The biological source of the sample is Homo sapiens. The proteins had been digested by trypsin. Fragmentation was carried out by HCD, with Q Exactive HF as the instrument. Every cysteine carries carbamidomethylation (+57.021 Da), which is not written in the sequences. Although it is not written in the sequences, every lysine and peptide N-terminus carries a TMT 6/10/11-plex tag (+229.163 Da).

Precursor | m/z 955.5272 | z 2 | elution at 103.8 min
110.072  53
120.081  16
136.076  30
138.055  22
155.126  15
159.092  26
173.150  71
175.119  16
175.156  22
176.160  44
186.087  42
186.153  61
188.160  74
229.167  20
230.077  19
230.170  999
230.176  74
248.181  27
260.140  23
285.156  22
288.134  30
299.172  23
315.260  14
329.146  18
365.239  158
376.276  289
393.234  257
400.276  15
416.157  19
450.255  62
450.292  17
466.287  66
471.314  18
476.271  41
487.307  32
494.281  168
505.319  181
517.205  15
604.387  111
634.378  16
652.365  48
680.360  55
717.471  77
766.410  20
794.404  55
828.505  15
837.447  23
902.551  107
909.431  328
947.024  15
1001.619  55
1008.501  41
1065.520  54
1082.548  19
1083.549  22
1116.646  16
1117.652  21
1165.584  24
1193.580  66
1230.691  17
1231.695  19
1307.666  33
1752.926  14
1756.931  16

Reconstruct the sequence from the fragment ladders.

The uncharged mass of the precursor at m/z 955.5272 (2+) is 1909.040 Da.

y ladder as read from the C-terminus, with water plus a proton (19.018) as the base:
y1 376.276: +357.258 = K(+229.16)
y2 505.319: +129.043 = E
y3 604.387: +99.068 = V
y4 717.471: +113.084 = L/I
y6 902.551: +185.080 = a gap that fits A + N, or G + Q (order open)
y7 1001.619: +99.068 = V
y8 1116.646: +115.027 = D
y9 1230.691: +114.045 = N
Last y ion to whole peptide (MH+): 679.36 = residues left unassigned

b series, N-terminal residue first, counted from a proton (1.007):
b1 393.234: +392.227 = Y with the terminal +229.16
b2 494.281: +101.047 = T
b3 680.360: +186.079 = W
b4 794.404: +114.044 = N
b5 909.431: +115.027 = D
b6 1008.501: +99.070 = V
b7 1065.520: +57.019 = G
b8 1193.580: +128.060 = Q

So the match is YTWNDVGQLVEK, and its mass works out to 1909.035 Da. Telling L from I takes more than these masses.

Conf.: high
Explained peaks: {"imm. Y": 136.08, "imm. W": 159.09, "internal GQ": 186.09, "internal ND": 230.08, "cleaved tag": 230.17, "internal TW-CO": 260.14, "internal VGQ": 285.16, "internal TW": 288.13, "internal GQL": 299.17, "internal NDV": 329.15, "a1": 365.24, "y1": 376.28, "b1": 393.23, "internal WND": 416.16, "a2": 466.29, "b2-H2O": 476.27, "y2-H2O": 487.31, "b2": 494.28, "y2": 505.32, "internal TWND": 517.21, "y3": 604.39, "a3": 652.37, "b3": 680.36, "y4": 717.47, "a4": 766.41, "b4": 794.40, "y5-NH3": 828.51, "y6": 902.55, "b5": 909.43, "y7": 1001.62, "b6": 1008.50, "b7": 1065.52, "y8": 1116.65, "y8 isotope": 1117.65, "a8": 1165.58, "b8": 1193.58, "y9": 1230.69, "y9 isotope": 1231.70}